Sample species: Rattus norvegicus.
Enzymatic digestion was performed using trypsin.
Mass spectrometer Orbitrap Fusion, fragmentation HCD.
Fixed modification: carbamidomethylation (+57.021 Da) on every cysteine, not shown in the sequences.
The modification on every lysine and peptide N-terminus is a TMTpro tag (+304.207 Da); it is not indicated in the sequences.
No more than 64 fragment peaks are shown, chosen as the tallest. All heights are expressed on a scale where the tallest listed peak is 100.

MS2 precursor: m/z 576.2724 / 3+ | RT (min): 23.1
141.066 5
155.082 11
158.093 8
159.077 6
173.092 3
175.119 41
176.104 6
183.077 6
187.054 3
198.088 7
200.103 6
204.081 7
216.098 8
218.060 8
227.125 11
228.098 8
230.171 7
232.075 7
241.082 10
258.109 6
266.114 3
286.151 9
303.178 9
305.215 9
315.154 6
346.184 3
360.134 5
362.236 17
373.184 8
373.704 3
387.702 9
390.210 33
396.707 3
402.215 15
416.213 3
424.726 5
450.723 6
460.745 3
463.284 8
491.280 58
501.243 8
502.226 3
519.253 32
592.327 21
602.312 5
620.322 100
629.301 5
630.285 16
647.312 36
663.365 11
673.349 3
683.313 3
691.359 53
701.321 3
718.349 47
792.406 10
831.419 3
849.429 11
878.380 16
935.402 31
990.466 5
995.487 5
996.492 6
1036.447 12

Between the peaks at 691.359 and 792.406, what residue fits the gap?
It works out to 101.047, which fits threonine (T) (residue mass 101.048).

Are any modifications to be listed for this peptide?
The answer is no.

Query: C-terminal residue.
Arginine [R].

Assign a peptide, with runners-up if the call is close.
  GEEATGCAQESQR: confident

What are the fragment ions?
internal TG-H2O at 141.07, internal AT-H2O at 155.08, y1-NH3 at 158.09, internal TG at 159.08, internal AT at 173.09, y1 at 175.12, internal SQ-H2O at 198.09, internal AQ at 200.10, internal CA-CO at 204.08, internal SQ at 216.10, internal GC at 218.06, internal CA at 232.08, internal QE at 258.11, y2-NH3 at 286.15, y2 at 303.18, whole tag at 305.22, y5-H2O^2 at 315.15, internal CAQ at 360.13, b1 at 362.24, y3-NH3 at 373.18, y3 at 390.21, a2 at 463.28, b2 at 491.28, y4-H2O at 501.24, y4-NH3 at 502.23, y4 at 519.25, a3 at 592.33, b3-H2O at 602.31, b3 at 620.32, y5-H2O at 629.30, y5-NH3 at 630.29, y5 at 647.31, a4 at 663.37, b4-H2O at 673.35, b4 at 691.36, y6-NH3 at 701.32, y6 at 718.35, b5 at 792.41, b6-H2O at 831.42, b6 at 849.43, y7 at 878.38, y8 at 935.40, y9 at 1036.45

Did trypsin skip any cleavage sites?
Zero missed sites.

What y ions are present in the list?
y1, y2, y3, y4, y5, y6, y7, y8 and y9.

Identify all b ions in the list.
b1, b2, b3, b4, b5 and b6.